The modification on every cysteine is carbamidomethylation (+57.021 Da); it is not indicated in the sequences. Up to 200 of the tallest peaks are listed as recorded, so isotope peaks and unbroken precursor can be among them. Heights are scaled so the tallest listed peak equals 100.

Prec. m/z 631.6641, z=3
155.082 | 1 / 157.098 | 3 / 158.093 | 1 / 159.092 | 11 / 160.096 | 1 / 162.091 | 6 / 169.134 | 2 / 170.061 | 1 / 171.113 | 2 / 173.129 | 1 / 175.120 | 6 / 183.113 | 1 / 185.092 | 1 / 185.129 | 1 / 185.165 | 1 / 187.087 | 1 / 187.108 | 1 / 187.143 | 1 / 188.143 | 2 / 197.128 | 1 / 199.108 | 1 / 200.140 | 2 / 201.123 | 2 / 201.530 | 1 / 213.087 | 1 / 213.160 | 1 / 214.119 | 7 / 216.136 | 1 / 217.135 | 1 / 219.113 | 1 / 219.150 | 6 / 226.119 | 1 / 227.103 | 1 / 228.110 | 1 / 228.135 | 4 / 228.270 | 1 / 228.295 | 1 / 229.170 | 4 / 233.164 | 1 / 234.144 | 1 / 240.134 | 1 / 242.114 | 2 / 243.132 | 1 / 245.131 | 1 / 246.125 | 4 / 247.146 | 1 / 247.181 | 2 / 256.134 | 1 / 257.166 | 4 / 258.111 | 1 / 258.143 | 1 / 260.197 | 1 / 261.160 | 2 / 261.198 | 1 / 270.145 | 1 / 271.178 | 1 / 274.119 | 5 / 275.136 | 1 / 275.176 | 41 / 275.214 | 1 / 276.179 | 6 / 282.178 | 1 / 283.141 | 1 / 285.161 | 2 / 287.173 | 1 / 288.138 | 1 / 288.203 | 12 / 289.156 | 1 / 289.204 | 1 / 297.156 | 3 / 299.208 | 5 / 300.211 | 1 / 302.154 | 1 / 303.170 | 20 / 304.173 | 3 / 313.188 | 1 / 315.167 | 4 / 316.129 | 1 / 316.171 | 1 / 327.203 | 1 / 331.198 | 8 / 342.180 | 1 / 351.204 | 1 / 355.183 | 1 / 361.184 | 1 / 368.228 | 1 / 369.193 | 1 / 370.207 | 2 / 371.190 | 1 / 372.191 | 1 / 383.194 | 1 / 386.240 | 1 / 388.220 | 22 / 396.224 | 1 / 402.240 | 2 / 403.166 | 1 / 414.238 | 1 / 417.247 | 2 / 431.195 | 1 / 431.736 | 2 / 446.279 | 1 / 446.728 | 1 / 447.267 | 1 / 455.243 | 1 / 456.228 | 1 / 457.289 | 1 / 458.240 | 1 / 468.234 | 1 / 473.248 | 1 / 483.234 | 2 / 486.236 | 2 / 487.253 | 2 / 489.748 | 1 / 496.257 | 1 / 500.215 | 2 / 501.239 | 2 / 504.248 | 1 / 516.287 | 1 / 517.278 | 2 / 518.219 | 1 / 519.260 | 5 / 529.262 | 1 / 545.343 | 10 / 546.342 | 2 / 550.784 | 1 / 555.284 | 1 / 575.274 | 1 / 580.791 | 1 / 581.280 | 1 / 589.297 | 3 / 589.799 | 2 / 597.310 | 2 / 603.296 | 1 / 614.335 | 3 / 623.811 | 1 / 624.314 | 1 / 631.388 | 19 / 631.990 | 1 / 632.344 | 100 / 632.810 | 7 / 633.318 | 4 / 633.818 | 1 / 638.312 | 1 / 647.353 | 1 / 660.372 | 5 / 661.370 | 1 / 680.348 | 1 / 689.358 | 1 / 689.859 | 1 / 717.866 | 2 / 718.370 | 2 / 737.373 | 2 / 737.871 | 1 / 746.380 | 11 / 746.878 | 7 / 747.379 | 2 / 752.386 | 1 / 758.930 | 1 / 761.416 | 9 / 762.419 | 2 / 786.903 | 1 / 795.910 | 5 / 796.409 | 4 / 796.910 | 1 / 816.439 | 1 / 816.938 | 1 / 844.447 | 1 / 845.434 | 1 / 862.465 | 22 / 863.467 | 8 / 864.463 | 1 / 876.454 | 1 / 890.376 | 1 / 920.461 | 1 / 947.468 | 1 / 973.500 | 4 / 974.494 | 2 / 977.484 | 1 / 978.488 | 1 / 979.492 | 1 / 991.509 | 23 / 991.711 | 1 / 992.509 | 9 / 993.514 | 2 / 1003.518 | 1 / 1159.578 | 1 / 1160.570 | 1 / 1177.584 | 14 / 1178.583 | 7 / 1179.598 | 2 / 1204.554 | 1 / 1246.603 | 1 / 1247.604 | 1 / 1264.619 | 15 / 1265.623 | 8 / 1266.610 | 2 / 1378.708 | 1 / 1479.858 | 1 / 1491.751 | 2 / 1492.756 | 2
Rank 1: (ac)-LFVGGLSWETTDKELR, probability 80%; anything else, probability 20%
Matched peaks:
175.12: y_1
288.20: y_2
417.25: y_3
545.34: y_4
660.37: y_5
761.42: y_6
862.47: y_7
431.74: y_7^2+
991.51: y_8
496.26: y_8^2+
1177.58: y_9
589.30: y_9^2+
1264.62: y_10
689.36: y_11^2+
717.87: y_12^2+
1491.75: y_13
746.38: y_13^2+
795.91: y_14^2+
303.17: b_2
402.24: b_3
516.29: b_5
158.09: y_1-NH3
271.18: y_2-NH3
844.45: y_7-H2O
845.43: y_7-NH3
973.50: y_8-H2O
487.25: y_8-H2O^2+
1159.58: y_9-H2O
580.79: y_9-NH3^2+
1246.60: y_10-H2O
623.81: y_10-H2O^2+
680.35: y_11-H2O^2+
737.37: y_13-H2O^2+
786.90: y_14-H2O^2+
285.16: b_2-H2O
275.18: a_2
157.10: int. VG
171.11: int. GL
173.13: int. LS-CO
183.11: int. LS-H2O
201.12: int. LS
214.12: int. VGG
219.15: int. FV-CO
228.14: int. GGL
246.13: int. SW-CO
247.15: int. FV
274.12: int. SW
315.17: int. GGLS
316.13: int. WE
327.20: int. VGGL
159.09: imm W
160.10: imm W isotope
276.18: a_2 isotope
289.20: y_2 isotope
304.17: b_2 isotope
316.17: int. GGLS isotope
546.34: y_4 isotope
589.80: y_9^2+ isotope
624.31: y_10-H2O^2+ isotope
661.37: y_5 isotope
689.86: y_11^2+ isotope
718.37: y_12^2+ isotope
737.87: y_13-H2O^2+ isotope
746.88: y_13^2+ isotope
747.38: y_13^2+ 2nd isotope
762.42: y_6 isotope
796.41: y_14^2+ isotope
796.91: y_14^2+ 2nd isotope
863.47: y_7 isotope
992.51: y_8 isotope
993.51: y_8 2nd isotope
1178.58: y_9 isotope
1247.60: y_10-H2O isotope
1265.62: y_10 isotope
1492.76: y_13 isotope

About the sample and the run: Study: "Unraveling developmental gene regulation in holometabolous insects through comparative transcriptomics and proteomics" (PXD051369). Taxonomy: Bombyx mori. Proteins were cut into peptides with trypsin. These are HCD spectra acquired on Orbitrap Exploris 480.